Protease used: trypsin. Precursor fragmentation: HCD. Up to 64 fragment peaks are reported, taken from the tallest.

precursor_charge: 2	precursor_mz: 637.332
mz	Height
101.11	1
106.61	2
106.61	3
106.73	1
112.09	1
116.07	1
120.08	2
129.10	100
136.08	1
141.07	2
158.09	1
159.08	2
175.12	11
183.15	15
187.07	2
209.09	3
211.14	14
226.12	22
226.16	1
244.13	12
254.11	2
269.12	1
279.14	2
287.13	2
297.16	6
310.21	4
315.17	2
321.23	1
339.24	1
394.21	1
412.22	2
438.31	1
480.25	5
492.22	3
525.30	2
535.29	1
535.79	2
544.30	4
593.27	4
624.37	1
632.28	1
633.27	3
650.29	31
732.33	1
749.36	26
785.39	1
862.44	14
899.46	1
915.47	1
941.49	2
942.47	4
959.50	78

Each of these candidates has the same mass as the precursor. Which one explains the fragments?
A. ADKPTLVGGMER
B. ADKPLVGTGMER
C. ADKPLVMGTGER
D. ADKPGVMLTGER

Answer: B

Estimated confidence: high, 99%
Fragment assignments: 101.11 immonium K | 112.09 immonium R-NH3 | 158.09 y1-NH3 | 159.08 a2 | 175.12 y1 | 183.15 PL-CO internal | 187.07 b2 | 211.14 PL internal | 226.16 KP internal | 244.13 DK internal | 287.13 y2-NH3 | 297.16 b3-H2O | 310.21 PLV internal | 315.17 b3 | 339.24 KPL internal | 394.21 b4-H2O | 412.22 b4 | 438.31 KPLV internal | 480.25 y9++ | 492.22 y4 | 525.30 b5 | 535.29 y10-H2O++ | 535.79 y10-H2O++ isotope | 544.30 y10++ | 593.27 y5 | 624.37 b6 | 632.28 y6-H2O | 633.27 y6-NH3 | 650.29 y6 | 732.33 y7-NH3 | 749.36 y7 | 862.44 y8 | 941.49 y9-H2O | 942.47 y9-NH3 | 959.50 y9